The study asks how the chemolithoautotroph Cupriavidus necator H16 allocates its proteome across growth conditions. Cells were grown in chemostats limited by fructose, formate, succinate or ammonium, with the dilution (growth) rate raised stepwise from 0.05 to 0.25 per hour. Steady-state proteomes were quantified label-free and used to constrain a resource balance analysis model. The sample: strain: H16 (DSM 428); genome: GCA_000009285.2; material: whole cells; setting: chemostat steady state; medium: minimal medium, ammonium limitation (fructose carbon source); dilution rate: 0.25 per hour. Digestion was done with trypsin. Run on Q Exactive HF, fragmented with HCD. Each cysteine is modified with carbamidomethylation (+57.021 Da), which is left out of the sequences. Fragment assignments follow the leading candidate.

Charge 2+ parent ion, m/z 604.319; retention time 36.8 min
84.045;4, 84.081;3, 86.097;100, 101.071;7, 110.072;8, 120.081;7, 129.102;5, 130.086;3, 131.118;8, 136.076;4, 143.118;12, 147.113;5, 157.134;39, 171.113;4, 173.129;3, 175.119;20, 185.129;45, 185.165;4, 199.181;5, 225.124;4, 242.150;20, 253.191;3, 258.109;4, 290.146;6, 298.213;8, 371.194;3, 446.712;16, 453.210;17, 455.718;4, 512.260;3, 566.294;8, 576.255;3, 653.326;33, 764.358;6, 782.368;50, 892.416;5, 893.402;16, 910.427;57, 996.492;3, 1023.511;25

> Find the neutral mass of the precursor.
Subtract 1.00728 from the m/z and multiply the result by 2: 1206.623 Da.

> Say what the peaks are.
175.12 is y1 +R, 290.15 is y2 +D, 453.21 is y3 +Y, 566.29 is y4 +I, 653.33 is y5 +S, 782.37 is y6 +E, 910.43 is y7 +Q, 455.72 is y7^2, 1023.51 is y8 +I, 512.26 is y8^2, 185.13 is b2 +AL, 298.21 is b3 +I, 764.36 is y6-H2O, 892.42 is y7-H2O, 893.40 is y7-NH3, 446.71 is y7-H2O^2, 157.13 is a2, 242.15 is int IQ, 258.11 is int QE, 371.19 is int IQE, 84.05 is E-H2O immonium, 86.10 is L/I immonium, 101.07 is Q immonium, 136.08 is Y immonium

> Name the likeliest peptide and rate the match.
ALIQESIYDR (prob. 99%)